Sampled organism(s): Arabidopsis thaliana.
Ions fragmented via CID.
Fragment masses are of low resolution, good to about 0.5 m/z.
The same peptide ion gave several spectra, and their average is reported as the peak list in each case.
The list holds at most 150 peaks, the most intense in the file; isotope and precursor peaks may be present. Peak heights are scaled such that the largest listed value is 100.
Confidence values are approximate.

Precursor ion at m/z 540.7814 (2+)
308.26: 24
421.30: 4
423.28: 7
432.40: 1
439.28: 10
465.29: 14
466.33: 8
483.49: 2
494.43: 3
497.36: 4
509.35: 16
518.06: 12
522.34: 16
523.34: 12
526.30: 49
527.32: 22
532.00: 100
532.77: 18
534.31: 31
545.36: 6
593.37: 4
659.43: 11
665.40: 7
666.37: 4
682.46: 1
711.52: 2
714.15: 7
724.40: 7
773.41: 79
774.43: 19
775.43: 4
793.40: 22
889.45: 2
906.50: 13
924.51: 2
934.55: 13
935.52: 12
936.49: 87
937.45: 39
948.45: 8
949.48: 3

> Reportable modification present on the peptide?
Reportable modification: yes; an iTRAQ 4-plex tag on the N-terminus.

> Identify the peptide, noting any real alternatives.
[iTRAQ4plex]-YNDQQLR
Assignment confidence: almost certain

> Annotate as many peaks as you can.
parent-H2O 2+ (532.00) | y6 (773.41) | b1 (308.26) | b5 (793.40) | y6 isotope (774.43) | a3 (509.35) | b6 (906.50) | y5 (659.43) | b4 (665.40) | b4 isotope (666.37) | b6-NH3 (889.45)

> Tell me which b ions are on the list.
b1, b4, b5 and b6.

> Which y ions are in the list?
y5 and y6.